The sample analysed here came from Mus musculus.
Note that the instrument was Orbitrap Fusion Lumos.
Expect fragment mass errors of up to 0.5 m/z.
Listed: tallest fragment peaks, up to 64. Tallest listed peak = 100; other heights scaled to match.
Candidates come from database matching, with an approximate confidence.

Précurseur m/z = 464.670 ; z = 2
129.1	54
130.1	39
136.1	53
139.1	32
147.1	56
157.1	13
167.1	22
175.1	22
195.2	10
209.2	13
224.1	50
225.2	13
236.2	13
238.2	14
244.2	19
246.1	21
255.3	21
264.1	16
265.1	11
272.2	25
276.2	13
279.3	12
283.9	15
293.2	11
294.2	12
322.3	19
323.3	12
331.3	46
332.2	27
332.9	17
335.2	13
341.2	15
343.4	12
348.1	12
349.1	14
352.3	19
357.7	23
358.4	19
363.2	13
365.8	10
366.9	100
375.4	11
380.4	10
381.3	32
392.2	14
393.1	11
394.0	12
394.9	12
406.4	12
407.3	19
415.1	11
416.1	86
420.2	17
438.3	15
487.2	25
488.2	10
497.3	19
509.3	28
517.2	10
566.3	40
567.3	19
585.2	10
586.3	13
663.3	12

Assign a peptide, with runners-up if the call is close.
S[+79.9663]PGS[+79.9663]GHVK
Match probability: 0.99
Other contenders: -

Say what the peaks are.
129.1: y1-H2O
147.1: y1
167.1: b2-H3PO4
224.1: b3-H3PO4
246.1: y2
294.2: a3
381.3: y7^2
416.1: prec-H3PO4^2
509.3: y5-H3PO4
566.3: y6-H3PO4
567.3: y6-H3PO4 iso1
585.2: b6-H3PO4
663.3: y7-H3PO4